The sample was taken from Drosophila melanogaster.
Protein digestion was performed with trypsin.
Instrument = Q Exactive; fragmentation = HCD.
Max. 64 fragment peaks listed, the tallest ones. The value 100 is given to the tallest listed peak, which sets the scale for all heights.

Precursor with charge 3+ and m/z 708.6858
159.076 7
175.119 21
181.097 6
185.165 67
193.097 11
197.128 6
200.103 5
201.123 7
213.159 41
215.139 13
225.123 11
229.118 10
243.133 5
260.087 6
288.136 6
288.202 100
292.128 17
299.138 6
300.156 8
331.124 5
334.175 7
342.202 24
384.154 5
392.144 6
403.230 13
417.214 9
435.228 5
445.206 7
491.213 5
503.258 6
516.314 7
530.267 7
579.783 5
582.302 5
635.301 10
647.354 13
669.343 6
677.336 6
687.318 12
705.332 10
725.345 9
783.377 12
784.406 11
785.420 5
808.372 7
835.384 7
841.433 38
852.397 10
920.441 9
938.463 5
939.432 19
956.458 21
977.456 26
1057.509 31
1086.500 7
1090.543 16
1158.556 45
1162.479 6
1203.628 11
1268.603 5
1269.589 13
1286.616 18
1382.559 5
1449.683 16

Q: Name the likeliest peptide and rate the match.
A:
  IVELGYYQTTDGHMIDLR	0.99

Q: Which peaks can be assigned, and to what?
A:
* 175.119 = y1
* 185.165 = a2
* 201.123 = int VE-CO
* 213.159 = b2
* 215.139 = int EL-CO
* 225.123 = int EL-H2O
* 229.118 = int VE
* 243.133 = int EL
* 288.202 = y2
* 292.128 = int YQ
* 300.156 = int ELG
* 334.175 = int LGY
* 342.202 = b3
* 384.154 = int GYY
* 403.230 = y3
* 516.314 = y4
* 579.783 = y10++
* 635.301 = y11-NH3++
* 647.354 = y5
* 725.345 = y12++
* 784.406 = y6
* 835.384 = y14++
* 841.433 = y7
* 939.432 = y8-NH3
* 956.458 = y8
* 1057.509 = y9
* 1158.556 = y10
* 1268.603 = y11-H2O
* 1269.589 = y11-NH3
* 1286.616 = y11
* 1449.683 = y12

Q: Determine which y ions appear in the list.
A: y1, y2, y3, y4, y5, y6, y7, y8, y9, y10, y11, y12 and y14.

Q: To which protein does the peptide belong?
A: Larval serum protein 1 alpha chain (Lsp1alpha, P11995), residues 433 to 450.